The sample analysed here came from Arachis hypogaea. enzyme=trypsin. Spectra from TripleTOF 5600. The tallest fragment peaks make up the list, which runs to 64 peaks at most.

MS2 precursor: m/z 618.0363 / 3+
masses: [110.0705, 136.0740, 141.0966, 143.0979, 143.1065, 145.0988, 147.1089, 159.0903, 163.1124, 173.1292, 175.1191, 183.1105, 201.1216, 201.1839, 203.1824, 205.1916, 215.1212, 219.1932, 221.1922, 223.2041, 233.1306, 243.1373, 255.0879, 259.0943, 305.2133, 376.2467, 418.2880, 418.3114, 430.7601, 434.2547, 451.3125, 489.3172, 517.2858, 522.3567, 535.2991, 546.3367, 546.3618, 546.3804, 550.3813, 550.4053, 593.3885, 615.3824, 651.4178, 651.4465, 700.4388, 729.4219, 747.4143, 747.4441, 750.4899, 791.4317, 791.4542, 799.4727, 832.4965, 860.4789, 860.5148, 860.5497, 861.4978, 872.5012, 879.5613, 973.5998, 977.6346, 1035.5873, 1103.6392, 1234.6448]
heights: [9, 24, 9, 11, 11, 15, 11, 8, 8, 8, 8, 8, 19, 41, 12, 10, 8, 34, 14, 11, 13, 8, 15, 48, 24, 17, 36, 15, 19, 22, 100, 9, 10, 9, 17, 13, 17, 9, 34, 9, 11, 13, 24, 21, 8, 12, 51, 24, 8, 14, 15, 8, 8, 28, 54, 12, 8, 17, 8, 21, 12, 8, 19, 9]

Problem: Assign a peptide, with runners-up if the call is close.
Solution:
1. (+304.21)-LQSNLLEVTVK(+304.21), 0.99

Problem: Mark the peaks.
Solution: {"y1": 451.3125, "y2": 550.3813, "y3": 651.4465, "y4": 750.4899, "y5": 879.5613, "b2": 546.3618, "b4": 747.4441, "b5": 860.5148, "b6": 973.5998, "b3-H2O": 615.3824, "b4-H2O": 729.4219, "cleaved tag": 305.2133}

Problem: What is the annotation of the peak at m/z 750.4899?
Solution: m/z 750.4899 is assigned as y4, that is, the last 4 residues (VTVK), charge 1+.

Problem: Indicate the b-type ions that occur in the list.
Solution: b2, b4, b5 and b6.

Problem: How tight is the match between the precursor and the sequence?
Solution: The computed m/z is 618.0503; the error is therefore -22.7 ppm.